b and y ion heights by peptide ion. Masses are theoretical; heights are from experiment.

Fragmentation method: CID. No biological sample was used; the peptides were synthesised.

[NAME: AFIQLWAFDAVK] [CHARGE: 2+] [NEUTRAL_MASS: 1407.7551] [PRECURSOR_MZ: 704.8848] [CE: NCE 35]
219.11,5.2 <b2>
246.18,2.2 <y2>
317.22,4.0 <y3>
332.20,10.0 <b3>
432.25,22.8 <y4>
460.26,10.8 <b4>
475.26,0.2 <y8++>
539.29,6.0 <y9++>
573.34,43.8 <b5>
579.31,30.3 <y5>
595.83,42.3 <y10++>
650.35,44.9 <y6>
669.37,1.7 <y11++>
759.42,26.5 <b6>
830.46,20.0 <b7>
836.43,100.0 <y7>
949.51,43.5 <y8>
977.52,18.5 <b8>
1077.57,31.9 <y9>
1092.55,5.4 <b9>
1163.59,6.7 <b10>
1190.66,8.2 <y10>
1262.66,23.2 <b11>
//

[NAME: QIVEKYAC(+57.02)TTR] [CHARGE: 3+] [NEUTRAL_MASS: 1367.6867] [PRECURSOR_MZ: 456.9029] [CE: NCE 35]
175.12,0.9 <y1>
189.11,0.1 <y3++>
242.15,4.4 <b2>
269.13,6.6 <y4++>
276.17,1.6 <y2>
304.64,2.9 <y5++>
341.22,1.3 <b3>
381.21,0.2 <b6++>
386.18,8.1 <y6++>
416.73,3.2 <b7++>
496.75,0.9 <b8++>
514.75,100.0 <y8++>
537.24,16.1 <y4>
547.27,0.1 <b9++>
564.28,52.9 <y9++>
597.79,0.7 <b10++>
598.36,0.7 <b5>
608.28,4.1 <y5>
620.82,2.7 <y10++>
771.35,1.7 <y6>
832.46,0.2 <b7>
899.44,0.1 <y7>
//

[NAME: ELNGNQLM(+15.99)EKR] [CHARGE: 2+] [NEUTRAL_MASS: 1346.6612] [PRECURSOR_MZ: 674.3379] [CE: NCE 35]
243.13,3.2 <b2>
303.21,57.2 <y2>
346.69,3.4 <y5++>
357.18,3.5 <b3>
410.72,2.6 <y6++>
414.20,5.0 <b4>
432.26,27.8 <y3>
467.74,0.9 <y7++>
496.25,16.6 <y8++>
528.24,11.8 <b5>
553.27,85.9 <y9++>
579.29,36.5 <y4>
587.28,4.7 <b10++>
609.82,40.4 <y10++>
656.30,100.0 <b6>
692.38,23.8 <y5>
769.38,7.3 <b7>
820.43,21.1 <y6>
916.42,6.3 <b8>
934.48,22.0 <y7>
991.50,24.4 <y8>
1045.46,14.8 <b9>
1105.54,20.6 <y9>
1173.56,13.8 <b10>
1218.63,2.1 <y10>
//

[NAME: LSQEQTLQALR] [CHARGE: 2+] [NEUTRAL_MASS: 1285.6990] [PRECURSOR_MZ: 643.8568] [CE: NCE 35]
201.12,2.0 <b2>
288.20,25.8 <y2>
329.18,5.4 <b3>
351.22,0.4 <y6++>
359.24,81.0 <y3>
415.25,0.1 <y7++>
458.22,26.9 <b4>
479.77,0.3 <y8++>
487.30,100.0 <y4>
543.80,79.7 <y9++>
586.28,26.6 <b5>
587.31,34.1 <y10++>
600.38,48.8 <y5>
687.33,14.8 <b6>
701.43,72.7 <y6>
800.41,35.4 <b7>
829.49,58.8 <y7>
928.47,41.8 <b8>
958.53,58.9 <y8>
999.51,24.6 <b9>
1086.59,9.6 <y9>
1112.59,65.2 <b10>
1173.62,2.0 <y10>
//

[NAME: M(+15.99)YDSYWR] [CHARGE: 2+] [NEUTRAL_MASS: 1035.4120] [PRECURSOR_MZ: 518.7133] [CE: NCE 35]
175.12,8.5 <y1>
306.15,0.2 <y4++>
311.11,25.1 <b2>
361.20,26.7 <y2>
363.66,0.4 <y5++>
426.13,20.3 <b3>
445.20,0.8 <y6++>
513.16,2.2 <b4>
524.26,9.9 <y3>
611.29,42.5 <y4>
676.23,3.8 <b5>
726.32,100.0 <y5>
862.31,4.6 <b6>
889.38,11.2 <y6>
//

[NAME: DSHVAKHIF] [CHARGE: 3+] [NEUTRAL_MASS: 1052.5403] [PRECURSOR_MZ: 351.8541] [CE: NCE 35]
166.09,37.9 <y1>
203.07,4.1 <b2>
220.10,0.1 <b4++>
272.67,0.8 <y4++>
279.17,14.5 <y2>
308.18,5.4 <y5++>
319.67,6.5 <b6++>
340.13,51.3 <b3>
357.72,3.2 <y6++>
388.20,21.5 <b7++>
416.23,2.9 <y3>
426.25,25.0 <y7++>
439.19,5.2 <b4>
444.74,100.0 <b8++>
469.76,22.5 <y8++>
510.23,3.9 <b5>
544.32,1.5 <y4>
615.36,3.4 <y5>
638.33,2.6 <b6>
714.43,1.2 <y6>
775.38,0.5 <b7>
//

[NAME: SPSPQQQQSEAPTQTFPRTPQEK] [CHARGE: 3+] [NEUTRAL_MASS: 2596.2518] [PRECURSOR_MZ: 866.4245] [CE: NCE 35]
251.14,0.2 <y4++>
272.12,1.4 <b3>
276.16,1.5 <y2>
369.18,2.1 <b4>
379.71,0.1 <y6++>
404.21,0.5 <y3>
428.24,15.8 <y7++>
497.24,5.2 <b5>
501.77,14.8 <y8++>
552.30,8.0 <y9++>
602.31,2.4 <y5>
616.33,7.4 <y10++>
625.29,8.9 <b6>
666.85,4.5 <y11++>
715.38,100.0 <y12++>
750.89,88.4 <y13++>
753.35,9.9 <b7>
758.42,5.7 <y6>
815.42,15.6 <y14++>
855.47,58.6 <y7>
858.93,27.7 <y15++>
881.41,4.5 <b8>
968.44,3.0 <b9>
986.99,41.3 <y17++>
998.48,2.8 <b18++>
1002.54,18.9 <y8>
1097.49,17.0 <b10>
1097.53,17.0 <b20++>
1103.58,16.3 <y9>
1168.52,31.1 <b11>
1231.64,3.7 <y10>
1255.62,0.7 <y22++>
1265.58,0.7 <b12>
1332.69,2.7 <y11>
1366.62,1.0 <b13>
1429.74,11.2 <y12>
1494.68,0.6 <b14>
1500.78,1.9 <y13>
1595.73,1.6 <b15>
1629.82,0.7 <y14>
1716.86,1.2 <y15>
1742.80,2.3 <b16>
1844.91,0.2 <y16>
//